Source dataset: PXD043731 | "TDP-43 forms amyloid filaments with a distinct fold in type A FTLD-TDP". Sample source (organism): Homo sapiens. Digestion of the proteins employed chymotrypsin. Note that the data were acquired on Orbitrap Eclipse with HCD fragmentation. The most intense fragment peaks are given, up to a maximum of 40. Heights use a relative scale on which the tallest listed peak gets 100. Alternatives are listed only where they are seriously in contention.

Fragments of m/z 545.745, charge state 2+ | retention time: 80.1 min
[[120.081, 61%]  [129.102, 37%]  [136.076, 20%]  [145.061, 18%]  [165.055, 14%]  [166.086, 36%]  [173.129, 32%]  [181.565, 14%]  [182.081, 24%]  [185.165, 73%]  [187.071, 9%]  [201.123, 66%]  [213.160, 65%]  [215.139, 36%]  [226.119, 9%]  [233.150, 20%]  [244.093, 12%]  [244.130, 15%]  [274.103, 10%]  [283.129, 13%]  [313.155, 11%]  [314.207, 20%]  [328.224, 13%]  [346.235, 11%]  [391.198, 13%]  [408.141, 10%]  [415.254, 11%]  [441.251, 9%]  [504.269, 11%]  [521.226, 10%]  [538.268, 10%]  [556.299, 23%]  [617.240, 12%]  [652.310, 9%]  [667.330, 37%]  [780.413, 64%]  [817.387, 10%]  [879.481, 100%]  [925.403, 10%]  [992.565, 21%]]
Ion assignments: [(120.081, "F immonium"), (145.061, "b2"), (166.086, "y1"), (274.103, "b3"), (313.155, "y2"), (441.251, "y3"), (538.268, "y4-H2O"), (817.387, "y6"), (925.403, "b8")]
Potential peptides:
- SGENFDKFF, 0.90
Molecular formula: C51H67N11O16
Monoisotopic mass: 1089.4767 Da
Backbone bonds with an ion: 5 of 8
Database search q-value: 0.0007
Measured neutral mass: 1089.475 Da
Peptide ends: one end was not made by the enzyme
Order taken from the database: S1-G2, N4-D6